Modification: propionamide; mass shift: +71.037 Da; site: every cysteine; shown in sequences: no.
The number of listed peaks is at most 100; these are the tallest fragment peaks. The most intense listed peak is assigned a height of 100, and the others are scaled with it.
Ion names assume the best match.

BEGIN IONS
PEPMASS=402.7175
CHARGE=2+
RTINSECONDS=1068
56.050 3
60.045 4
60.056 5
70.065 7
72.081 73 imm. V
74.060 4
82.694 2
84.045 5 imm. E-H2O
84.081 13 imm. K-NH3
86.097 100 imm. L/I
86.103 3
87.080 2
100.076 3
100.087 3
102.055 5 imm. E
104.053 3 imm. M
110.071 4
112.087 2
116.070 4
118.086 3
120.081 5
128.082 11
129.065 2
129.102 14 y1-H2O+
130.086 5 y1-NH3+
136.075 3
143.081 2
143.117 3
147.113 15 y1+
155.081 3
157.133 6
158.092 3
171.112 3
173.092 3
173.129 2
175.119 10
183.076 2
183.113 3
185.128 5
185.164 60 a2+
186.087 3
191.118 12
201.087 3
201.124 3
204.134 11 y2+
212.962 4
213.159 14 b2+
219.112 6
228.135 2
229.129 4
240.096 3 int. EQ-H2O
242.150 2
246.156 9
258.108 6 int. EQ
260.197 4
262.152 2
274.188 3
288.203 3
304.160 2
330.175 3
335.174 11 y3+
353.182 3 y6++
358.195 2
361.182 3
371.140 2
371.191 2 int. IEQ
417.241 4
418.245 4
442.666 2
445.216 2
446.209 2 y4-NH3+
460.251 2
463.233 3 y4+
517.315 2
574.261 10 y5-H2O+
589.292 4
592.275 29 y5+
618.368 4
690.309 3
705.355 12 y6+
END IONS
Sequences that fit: {"VIEQMGK": "high, 99%"}
PTMs: none | Calculated monoisotopic mass: 803.4211 Da | Error: -0.8 ppm | Explained intensity: 65% | Bonds covered: 6 of 6 | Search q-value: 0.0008 | Order taken from the database: none

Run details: Sample organism: Bos taurus. Digestion enzyme: trypsin. Measured on Q Exactive HF.